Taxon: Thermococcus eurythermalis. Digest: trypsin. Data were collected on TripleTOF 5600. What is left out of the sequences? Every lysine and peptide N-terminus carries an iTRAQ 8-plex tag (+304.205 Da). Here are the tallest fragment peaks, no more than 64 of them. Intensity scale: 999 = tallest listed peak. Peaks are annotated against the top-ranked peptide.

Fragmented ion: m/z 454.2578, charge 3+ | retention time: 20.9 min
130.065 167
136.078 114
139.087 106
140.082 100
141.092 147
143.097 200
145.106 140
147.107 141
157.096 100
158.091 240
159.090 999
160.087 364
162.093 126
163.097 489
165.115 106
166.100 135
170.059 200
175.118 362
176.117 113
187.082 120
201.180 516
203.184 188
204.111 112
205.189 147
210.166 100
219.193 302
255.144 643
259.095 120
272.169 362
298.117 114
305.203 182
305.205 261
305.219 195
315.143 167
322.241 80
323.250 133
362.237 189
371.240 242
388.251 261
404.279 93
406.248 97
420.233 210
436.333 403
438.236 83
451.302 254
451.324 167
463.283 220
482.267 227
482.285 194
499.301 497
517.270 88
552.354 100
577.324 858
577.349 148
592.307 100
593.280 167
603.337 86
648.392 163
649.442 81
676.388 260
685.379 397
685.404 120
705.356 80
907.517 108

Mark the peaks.
158.091,y_1-NH3
159.090,imm. W
175.118,y_1
255.144,y_2-NH3
272.169,y_2
371.240,y_3
463.283,b_2
482.267,y_4-NH3
499.301,y_4
577.324,b_3
676.388,b_4
685.379,y_5

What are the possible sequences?
1. TGNVWQVPR 99%

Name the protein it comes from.
ATPase (TEU_03260, A0A097QSI4), residues 2 to 10.

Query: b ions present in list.
b2, b3 and b4.

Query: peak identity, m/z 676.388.
m/z: 676.388 | Ion: b_4 | Description: the first 4 residues (TGNV), charge 1+

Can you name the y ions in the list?
y1, y2, y3, y4 and y5.